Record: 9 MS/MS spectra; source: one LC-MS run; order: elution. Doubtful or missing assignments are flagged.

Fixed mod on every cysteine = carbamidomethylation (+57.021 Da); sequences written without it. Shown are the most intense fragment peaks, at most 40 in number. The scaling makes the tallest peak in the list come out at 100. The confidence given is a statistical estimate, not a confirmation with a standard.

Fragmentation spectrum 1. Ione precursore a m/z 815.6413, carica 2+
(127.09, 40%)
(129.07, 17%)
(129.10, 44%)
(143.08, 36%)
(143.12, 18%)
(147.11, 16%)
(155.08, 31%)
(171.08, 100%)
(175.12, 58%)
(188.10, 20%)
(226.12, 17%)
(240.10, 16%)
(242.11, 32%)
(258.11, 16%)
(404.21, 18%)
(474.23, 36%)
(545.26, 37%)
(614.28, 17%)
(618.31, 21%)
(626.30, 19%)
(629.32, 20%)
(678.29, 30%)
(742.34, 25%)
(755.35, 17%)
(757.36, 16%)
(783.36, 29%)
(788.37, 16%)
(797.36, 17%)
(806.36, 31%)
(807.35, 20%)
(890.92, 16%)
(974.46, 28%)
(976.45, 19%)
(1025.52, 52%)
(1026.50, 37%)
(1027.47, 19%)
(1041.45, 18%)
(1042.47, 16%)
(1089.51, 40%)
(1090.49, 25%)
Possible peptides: unknown

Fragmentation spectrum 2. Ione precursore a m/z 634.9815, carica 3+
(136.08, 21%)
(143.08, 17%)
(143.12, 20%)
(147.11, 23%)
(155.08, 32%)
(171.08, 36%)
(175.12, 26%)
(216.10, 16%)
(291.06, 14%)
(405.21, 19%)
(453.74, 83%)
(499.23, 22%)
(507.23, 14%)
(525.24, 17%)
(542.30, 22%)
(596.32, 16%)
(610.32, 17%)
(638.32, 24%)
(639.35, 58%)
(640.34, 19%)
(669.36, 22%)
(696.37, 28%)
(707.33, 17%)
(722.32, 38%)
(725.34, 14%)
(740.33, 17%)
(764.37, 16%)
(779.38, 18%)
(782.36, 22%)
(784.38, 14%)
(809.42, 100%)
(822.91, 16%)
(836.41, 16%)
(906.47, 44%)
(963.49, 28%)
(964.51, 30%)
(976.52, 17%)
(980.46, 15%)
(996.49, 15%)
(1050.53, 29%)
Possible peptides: no reliable match

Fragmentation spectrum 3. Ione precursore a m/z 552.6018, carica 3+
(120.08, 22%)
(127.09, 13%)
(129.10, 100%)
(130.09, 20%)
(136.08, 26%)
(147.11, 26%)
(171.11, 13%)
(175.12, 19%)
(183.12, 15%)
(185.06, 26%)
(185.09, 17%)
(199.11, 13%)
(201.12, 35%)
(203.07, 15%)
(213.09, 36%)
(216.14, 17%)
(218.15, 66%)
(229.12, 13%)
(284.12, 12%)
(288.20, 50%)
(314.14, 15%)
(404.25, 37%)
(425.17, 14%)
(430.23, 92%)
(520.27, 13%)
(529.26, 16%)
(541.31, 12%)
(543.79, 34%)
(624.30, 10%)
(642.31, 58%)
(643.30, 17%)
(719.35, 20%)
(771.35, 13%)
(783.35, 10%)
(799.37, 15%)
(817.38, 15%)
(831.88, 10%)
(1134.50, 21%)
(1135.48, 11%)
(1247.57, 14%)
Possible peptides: unidentified

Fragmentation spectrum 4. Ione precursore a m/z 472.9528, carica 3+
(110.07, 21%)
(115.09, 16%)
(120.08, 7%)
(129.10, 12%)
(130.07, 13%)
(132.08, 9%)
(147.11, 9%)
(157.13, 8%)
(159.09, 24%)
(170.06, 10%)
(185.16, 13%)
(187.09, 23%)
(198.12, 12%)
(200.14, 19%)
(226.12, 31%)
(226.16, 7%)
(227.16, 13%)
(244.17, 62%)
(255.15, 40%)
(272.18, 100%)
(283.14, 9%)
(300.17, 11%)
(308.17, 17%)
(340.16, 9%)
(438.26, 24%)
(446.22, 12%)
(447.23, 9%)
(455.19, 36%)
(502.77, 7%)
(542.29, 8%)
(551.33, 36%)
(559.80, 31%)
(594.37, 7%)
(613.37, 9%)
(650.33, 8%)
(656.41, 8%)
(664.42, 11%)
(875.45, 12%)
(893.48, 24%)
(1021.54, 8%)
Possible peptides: none found

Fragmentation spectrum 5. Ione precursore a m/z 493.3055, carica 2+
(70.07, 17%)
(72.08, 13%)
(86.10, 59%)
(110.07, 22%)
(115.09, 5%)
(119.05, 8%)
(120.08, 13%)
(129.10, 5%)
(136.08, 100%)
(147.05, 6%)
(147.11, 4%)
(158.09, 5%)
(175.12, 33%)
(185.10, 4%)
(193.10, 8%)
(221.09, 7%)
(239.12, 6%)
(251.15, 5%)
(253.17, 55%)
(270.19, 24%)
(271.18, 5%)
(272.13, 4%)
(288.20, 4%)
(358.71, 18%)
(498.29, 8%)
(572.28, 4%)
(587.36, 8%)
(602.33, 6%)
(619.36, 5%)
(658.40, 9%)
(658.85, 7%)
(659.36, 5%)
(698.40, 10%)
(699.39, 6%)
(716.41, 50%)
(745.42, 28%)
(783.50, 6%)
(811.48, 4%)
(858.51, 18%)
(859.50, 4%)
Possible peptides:
* LRELWLR (possible, 40%)
Fragment ions: immonium L/I at 86.10; y1-NH3 at 158.09; y1 at 175.12; b2-NH3 at 253.17; b2 at 270.19; y2 at 288.20; y5++ at 358.71; b5 at 698.40; y5-NH3 at 699.39; y5 at 716.41; b6 at 811.48

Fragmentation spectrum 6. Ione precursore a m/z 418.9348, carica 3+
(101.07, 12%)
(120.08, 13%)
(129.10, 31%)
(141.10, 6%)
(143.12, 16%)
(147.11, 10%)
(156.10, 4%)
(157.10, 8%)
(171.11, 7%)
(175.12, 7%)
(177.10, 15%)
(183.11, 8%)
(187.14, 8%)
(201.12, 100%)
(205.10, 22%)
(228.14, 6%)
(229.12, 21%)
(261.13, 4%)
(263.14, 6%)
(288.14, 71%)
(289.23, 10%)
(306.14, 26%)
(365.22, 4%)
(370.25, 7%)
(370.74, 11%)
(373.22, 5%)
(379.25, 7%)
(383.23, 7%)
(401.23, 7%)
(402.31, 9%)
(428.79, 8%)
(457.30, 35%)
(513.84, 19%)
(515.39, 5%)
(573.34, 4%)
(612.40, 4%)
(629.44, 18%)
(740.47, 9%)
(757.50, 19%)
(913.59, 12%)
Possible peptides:
* VEVAVKQIIAGK (probable, 90%)
Modified residues: none | Theoretical neutral mass: 1253.7707 Da | Share of listed intensity explained: 42%
Fragment ions: immonium Q at 101.07; y1-H2O at 129.10; y1 at 147.11; a2 at 201.12; b2 at 229.12; y4-H2O at 370.25; y7-NH3++ at 370.74; y7++ at 379.25; y8++ at 428.79; y10++ at 513.84; y7-NH3 at 740.47; y7 at 757.50

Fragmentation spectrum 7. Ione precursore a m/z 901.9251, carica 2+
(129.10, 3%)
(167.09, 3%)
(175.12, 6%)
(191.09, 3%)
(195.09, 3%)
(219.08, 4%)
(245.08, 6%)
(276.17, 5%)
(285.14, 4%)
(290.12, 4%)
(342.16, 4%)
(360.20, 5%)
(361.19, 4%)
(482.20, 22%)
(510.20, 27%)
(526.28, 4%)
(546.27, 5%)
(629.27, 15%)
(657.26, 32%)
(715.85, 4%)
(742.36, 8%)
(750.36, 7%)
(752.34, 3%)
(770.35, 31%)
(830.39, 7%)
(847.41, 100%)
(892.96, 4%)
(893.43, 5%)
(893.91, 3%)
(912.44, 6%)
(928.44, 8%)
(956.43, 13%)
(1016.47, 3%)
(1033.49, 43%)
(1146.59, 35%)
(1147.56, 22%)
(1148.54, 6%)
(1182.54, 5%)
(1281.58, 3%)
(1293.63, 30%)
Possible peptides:
* DEAGHFLWPGFGENAR (confident, 99%)
Modified residues: none | Theoretical neutral mass: 1801.8172 Da | Share of listed intensity explained: 68%
Fragment ions: int GH-CO at 167.09; y1 at 175.12; int GH at 195.09; b2 at 245.08; int HF at 285.14; int GHF at 342.16; y3 at 360.20; a5 at 482.20; b5 at 510.20; y5 at 546.27; a6 at 629.27; b6 at 657.26; y12++ at 715.85; y7 at 750.36; b7-H2O at 752.34; b7 at 770.35; y8 at 847.41; a8 at 928.44; b8 at 956.43; y9-NH3 at 1016.47; y9 at 1033.49

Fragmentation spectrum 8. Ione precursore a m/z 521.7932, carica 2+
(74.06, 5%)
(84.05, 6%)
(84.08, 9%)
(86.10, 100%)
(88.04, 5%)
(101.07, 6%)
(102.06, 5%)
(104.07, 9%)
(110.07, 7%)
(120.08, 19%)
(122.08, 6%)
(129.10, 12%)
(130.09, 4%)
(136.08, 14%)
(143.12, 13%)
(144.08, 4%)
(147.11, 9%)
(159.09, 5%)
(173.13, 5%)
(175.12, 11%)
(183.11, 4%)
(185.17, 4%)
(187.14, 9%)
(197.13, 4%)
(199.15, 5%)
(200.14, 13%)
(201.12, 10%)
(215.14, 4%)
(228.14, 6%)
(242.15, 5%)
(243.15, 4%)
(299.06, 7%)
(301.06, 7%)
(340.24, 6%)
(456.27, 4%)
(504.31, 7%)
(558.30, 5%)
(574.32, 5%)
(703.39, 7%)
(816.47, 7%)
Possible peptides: no confident match

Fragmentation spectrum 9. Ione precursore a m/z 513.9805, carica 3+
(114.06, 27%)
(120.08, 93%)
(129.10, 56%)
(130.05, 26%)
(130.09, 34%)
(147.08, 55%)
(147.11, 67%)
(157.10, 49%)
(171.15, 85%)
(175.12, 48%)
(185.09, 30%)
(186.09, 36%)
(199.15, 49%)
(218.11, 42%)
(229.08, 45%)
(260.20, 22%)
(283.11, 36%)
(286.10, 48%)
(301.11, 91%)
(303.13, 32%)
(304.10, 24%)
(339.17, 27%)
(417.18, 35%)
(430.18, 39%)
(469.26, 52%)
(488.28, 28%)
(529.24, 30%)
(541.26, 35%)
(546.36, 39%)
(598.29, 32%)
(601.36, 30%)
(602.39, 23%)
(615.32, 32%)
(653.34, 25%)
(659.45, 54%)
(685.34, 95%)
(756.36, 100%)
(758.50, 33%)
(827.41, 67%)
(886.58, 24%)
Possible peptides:
* SPGADLLQVLTKAVK (probable, 90%)
Modified residues: none | Theoretical neutral mass: 1538.9032 Da | Share of listed intensity explained: 22%
Fragment ions: y1-H2O at 129.10; y1-NH3 at 130.09; y1 at 147.11; a2 at 157.10; b2 at 185.09; b6 at 541.26; y5 at 546.36; y6 at 659.45; y8 at 886.58

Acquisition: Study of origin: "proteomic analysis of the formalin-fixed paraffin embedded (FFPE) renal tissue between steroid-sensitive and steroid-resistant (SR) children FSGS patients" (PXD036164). The sample was obtained from Homo sapiens. Sample details: material: kidney biopsy, formalin-fixed paraffin-embedded; clinical group: focal segmental glomerulosclerosis (children). Enzymatic digestion was performed using trypsin. The spectra come from Q Exactive HF, and fragmentation was by HCD.